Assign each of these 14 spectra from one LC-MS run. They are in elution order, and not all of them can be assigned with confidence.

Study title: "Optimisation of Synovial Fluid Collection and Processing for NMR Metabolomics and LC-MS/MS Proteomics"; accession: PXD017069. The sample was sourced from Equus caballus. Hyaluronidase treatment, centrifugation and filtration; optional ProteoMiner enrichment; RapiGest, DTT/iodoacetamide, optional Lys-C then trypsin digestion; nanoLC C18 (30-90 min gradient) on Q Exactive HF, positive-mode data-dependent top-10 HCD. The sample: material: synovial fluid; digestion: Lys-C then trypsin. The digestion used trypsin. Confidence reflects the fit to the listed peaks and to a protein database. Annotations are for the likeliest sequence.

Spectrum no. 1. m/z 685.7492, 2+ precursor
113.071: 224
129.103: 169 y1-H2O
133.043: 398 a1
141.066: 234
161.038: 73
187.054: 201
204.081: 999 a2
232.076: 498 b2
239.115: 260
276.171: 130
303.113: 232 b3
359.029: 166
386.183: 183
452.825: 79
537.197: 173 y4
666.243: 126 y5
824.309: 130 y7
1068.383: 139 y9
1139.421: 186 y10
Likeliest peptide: C[Carbamidomethyl]AADESAEN[Deamidated]C[Carbamidomethyl]DK, 85%
Calculated mass: 1369.4762 Da
Intensity explained: 66%
Protein match: Albumin (ALB, P35747)
Residues: 77-88
Measured neutral mass: 1369.484 Da
Order taken from the database: C1-A2, D4-E5, S6-A7, N9-K12

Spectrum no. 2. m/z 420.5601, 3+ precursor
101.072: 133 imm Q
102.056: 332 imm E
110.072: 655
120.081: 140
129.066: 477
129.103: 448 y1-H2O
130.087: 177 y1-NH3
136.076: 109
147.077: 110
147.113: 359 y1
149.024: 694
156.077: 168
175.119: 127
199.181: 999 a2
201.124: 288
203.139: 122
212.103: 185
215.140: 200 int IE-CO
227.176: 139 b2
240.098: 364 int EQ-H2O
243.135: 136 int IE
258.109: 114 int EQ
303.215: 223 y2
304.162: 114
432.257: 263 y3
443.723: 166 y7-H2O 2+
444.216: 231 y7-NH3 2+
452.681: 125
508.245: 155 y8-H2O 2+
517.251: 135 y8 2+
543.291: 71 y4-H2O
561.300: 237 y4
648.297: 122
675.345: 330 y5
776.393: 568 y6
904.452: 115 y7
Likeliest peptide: LIEQTNEERK, 99%
Calculated mass: 1258.6517 Da
Intensity explained: 63%
Protein match: Clusterin (CLU, Q29482)
Residues: 58-67
Measured neutral mass: 1258.658 Da
Order taken from the database: none

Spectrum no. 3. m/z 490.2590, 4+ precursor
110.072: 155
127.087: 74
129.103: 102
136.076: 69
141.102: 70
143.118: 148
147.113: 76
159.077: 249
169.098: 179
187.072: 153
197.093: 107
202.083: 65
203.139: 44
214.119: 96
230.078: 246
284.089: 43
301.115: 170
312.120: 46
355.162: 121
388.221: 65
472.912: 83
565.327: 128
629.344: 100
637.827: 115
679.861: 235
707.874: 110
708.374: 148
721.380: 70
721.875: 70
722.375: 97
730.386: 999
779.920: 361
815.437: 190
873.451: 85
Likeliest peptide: unknown
Measured neutral mass: 1957.007 Da

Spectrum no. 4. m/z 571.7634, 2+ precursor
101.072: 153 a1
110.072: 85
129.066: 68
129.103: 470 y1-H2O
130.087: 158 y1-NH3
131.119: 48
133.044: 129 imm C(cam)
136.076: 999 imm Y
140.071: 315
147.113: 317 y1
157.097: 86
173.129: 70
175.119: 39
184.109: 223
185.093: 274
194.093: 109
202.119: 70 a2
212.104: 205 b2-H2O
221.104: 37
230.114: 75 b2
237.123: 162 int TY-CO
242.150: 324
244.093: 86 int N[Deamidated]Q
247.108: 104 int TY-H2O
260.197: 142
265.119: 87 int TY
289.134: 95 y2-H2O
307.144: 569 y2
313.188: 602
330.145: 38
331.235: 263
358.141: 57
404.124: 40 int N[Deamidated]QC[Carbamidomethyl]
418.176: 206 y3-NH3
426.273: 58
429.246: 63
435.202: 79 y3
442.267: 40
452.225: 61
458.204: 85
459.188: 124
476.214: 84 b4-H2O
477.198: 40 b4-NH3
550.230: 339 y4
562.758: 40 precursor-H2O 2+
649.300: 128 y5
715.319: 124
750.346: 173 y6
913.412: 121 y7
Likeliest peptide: QTYTVN[Deamidated]QC[Carbamidomethyl]K, 98%
Calculated mass: 1141.5074 Da
Intensity explained: 60%
Protein match: Ceruloplasmin (CP, F6PQ46)
Residues: 710-718
Measured neutral mass: 1141.512 Da
Order taken from the database: Q1-T2

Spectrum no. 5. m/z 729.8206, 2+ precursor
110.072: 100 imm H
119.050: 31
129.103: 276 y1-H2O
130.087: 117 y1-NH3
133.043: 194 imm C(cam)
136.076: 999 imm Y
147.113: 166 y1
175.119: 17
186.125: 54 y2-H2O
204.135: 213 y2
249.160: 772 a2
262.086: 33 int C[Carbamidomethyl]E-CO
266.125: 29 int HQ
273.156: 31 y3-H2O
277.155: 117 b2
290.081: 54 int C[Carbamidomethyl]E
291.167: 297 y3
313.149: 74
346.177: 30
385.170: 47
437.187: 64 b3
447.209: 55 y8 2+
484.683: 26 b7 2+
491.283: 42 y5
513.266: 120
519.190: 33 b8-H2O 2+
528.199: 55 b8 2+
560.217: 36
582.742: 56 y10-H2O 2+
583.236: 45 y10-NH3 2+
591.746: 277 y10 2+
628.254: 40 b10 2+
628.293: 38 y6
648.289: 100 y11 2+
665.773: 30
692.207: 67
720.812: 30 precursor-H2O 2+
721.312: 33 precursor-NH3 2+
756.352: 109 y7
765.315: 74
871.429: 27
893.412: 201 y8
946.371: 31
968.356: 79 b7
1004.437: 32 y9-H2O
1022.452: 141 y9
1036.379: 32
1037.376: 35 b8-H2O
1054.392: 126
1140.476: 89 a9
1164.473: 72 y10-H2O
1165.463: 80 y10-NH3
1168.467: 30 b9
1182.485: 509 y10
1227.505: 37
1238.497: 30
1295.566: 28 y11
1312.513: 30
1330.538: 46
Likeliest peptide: YIC[Carbamidomethyl]EHQDSISGK and a sodium ion in place of a proton (+21.982 Da), position not fixed by the fragments, 90%
Protein match: Albumin (ALB, P35747)
Residues: 286-297
Measured neutral mass: 1457.627 Da

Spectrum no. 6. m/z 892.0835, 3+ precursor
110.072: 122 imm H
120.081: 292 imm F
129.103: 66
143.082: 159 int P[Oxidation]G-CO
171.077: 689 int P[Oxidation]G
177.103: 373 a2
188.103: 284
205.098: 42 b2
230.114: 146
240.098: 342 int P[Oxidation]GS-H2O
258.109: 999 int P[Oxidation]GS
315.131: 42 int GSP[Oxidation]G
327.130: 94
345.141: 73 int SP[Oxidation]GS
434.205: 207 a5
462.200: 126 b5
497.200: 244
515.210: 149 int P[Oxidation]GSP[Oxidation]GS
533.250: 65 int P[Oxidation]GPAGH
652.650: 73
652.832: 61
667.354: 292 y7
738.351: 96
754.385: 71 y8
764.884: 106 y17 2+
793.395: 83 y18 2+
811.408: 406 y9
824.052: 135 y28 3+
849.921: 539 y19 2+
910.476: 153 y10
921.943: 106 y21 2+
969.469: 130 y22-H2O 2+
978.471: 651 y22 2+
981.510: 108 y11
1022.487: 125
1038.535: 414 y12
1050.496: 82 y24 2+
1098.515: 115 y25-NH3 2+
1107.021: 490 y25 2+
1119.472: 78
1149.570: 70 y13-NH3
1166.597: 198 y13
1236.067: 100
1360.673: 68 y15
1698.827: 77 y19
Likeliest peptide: GFP[Oxidation]GSP[Oxidation]GSP[Oxidation]GSP[Oxidation]GPAGHQGAVGSP[Oxidation]GPAGPR, 65%
Measured neutral mass: 2673.229 Da

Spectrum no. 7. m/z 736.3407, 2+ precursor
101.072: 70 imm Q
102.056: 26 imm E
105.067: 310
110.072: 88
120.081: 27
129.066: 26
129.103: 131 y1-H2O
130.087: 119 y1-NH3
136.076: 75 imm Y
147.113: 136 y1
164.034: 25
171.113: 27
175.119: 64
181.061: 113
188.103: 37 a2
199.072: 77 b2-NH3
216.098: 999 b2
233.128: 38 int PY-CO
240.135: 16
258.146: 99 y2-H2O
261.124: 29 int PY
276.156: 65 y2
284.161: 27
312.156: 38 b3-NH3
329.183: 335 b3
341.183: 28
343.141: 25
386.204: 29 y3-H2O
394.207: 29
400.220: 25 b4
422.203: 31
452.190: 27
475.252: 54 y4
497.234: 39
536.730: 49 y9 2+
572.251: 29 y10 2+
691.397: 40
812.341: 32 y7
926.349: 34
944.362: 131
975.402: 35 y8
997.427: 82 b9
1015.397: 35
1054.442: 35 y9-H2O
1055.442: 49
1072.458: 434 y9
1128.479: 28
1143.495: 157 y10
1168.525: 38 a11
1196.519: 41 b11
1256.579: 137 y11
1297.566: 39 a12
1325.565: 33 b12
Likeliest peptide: SQLAPYAEDAQEK with a sodium ion in place of a proton (+21.982 Da); the site is not settled, 90%
Protein match: Apolipoprotein A-IV (APOA4, F6RZ27)
Residues: 224-236
Measured neutral mass: 1470.667 Da

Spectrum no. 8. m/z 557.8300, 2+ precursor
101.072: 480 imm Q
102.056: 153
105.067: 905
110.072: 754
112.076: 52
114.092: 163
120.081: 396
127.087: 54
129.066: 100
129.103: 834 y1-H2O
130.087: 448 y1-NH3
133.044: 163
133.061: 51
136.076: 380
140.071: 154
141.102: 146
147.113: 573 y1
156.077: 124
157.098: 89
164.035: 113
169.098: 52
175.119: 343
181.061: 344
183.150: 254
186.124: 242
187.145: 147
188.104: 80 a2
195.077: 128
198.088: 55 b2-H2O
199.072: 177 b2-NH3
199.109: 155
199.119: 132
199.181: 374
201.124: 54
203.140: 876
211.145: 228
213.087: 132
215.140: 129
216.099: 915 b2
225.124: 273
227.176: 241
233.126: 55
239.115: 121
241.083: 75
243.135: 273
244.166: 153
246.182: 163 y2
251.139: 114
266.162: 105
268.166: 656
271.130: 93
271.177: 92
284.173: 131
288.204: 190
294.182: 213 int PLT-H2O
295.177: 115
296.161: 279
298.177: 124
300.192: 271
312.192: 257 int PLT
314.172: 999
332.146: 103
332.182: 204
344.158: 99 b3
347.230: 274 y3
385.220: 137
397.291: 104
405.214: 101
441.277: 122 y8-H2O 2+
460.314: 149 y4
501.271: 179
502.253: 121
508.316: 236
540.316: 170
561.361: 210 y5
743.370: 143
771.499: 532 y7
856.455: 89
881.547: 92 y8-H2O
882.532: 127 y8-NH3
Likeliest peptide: SQQPLTITVK, 99%
Calculated mass: 1113.6394 Da
Intensity explained: 30%
Protein match: Complement C3 (C3, A0A9L0RG95)
Residues: 488-497
Measured neutral mass: 1113.645 Da
Order taken from the database: S1-Q2, P4-L5

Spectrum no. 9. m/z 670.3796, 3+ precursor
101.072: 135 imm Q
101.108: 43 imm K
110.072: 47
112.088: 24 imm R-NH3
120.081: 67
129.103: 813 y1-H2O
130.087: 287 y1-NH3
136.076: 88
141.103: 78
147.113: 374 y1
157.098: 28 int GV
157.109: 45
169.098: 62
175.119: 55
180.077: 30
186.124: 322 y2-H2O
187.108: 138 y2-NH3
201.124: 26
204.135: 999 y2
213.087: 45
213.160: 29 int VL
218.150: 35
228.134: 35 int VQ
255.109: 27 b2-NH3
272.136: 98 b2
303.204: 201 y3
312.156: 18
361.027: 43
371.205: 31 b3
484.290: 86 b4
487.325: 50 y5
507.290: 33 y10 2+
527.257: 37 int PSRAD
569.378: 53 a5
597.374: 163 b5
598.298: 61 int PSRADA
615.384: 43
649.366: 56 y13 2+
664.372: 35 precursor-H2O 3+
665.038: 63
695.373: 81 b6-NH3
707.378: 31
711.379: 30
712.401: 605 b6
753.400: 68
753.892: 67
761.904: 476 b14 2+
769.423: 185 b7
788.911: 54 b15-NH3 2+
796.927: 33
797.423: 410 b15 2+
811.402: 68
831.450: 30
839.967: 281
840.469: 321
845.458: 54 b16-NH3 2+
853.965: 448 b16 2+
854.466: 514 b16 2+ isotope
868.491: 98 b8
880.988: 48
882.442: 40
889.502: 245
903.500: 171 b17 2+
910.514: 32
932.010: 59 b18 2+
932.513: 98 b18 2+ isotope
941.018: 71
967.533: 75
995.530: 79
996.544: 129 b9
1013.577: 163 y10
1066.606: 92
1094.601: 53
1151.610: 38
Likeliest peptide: RDVLLN[Deamidated]GVQPSRADALVGK, 99%
Calculated mass: 2008.1065 Da
Intensity explained: 76%
Protein match: Complement C3 (C3, A0A9L0RG95)
Residues: 377-395
Measured neutral mass: 2008.117 Da
Order taken from the database: R1-D2, P10-D14

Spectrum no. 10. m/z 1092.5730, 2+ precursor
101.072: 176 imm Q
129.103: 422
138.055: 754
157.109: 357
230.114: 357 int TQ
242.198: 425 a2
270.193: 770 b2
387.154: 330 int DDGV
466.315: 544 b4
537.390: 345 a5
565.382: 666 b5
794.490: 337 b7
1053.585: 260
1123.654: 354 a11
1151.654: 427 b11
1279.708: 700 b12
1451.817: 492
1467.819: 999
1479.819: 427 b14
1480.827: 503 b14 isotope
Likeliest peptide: RIPVVTQGSNVQSLTQDDGVA, 90%
Calculated mass: 2183.1182 Da
Intensity explained: 66%
Protein match: Complement C3 (C3, A0A9L0RG95)
Residues: 459-479
Measured neutral mass: 2183.131 Da
Order taken from the database: R1-I2, P3-V4, T6-Q7, G8-V11, S13-L14, T15-A21

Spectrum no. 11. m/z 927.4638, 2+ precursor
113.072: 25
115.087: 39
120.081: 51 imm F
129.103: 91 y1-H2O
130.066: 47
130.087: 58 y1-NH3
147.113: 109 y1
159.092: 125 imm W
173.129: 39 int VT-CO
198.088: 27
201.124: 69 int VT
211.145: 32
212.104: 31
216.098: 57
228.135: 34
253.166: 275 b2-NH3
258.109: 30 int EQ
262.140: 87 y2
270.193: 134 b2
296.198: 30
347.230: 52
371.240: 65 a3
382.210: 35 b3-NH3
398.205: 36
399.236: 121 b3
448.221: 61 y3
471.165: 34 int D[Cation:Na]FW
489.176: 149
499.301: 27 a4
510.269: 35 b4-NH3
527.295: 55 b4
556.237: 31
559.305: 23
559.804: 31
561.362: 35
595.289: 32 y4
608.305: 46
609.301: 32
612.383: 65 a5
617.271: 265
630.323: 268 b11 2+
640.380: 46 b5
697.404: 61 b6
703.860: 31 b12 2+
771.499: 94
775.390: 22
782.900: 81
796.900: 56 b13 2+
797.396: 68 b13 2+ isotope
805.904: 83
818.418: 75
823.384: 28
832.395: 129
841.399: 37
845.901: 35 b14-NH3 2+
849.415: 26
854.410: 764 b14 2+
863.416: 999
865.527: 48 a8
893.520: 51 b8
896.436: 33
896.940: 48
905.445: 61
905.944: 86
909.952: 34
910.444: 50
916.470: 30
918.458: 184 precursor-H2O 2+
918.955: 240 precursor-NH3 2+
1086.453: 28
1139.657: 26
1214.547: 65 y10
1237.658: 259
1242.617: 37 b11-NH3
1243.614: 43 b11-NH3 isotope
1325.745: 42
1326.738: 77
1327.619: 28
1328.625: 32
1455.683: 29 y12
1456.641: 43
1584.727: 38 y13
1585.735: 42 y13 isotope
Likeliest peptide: LREQLGPVTQDFWDK with a sodium ion in place of a proton (+21.982 Da) (unlocalised), 90%
Protein match: Apolipoprotein A-I (APOA1, A0A9L0RR06)
Residues: 83-97
Measured neutral mass: 1852.913 Da

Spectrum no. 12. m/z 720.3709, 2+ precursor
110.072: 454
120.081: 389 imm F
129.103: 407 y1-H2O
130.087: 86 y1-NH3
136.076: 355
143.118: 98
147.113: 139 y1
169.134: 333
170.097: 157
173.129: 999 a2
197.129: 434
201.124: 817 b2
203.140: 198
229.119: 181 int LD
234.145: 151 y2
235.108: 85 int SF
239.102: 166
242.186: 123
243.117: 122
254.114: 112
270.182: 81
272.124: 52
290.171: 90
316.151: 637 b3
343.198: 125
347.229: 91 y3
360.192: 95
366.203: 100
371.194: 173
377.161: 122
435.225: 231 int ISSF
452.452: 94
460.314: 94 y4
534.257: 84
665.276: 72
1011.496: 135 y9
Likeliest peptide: SLDISSFDDLISK, 99%
Calculated mass: 1438.7191 Da
Intensity explained: 55%
Measured neutral mass: 1438.727 Da
Order taken from the database: S1-L2, S5-D9

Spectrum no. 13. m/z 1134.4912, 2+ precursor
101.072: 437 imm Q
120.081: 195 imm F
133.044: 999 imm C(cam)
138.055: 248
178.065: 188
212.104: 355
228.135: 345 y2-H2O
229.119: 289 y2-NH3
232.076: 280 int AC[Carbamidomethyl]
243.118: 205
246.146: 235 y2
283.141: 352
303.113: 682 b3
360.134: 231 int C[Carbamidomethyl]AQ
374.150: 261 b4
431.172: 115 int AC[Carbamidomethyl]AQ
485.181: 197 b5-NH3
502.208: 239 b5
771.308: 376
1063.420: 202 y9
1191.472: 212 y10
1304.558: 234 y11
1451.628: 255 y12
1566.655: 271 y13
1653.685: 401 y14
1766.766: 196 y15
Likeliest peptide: AAC[Carbamidomethyl]AQLSDFLQEYGTQGC[Carbamidomethyl]QV, carrying a sodium ion in place of a proton (+21.982 Da) at an undetermined site, 90%
Protein match: C4a anaphylatoxin (LOC100059239, A0A9L0R7H5)
Residues: 1725-1744
Measured neutral mass: 2266.968 Da

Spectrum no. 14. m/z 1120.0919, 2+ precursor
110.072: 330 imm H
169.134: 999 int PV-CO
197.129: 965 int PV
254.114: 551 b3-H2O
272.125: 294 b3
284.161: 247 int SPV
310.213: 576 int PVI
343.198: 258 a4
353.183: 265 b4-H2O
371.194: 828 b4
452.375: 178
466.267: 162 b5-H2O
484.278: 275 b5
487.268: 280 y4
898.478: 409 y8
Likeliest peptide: SSPVIIDASTAIDAPSNLHFLA, 60%
Measured neutral mass: 2238.169 Da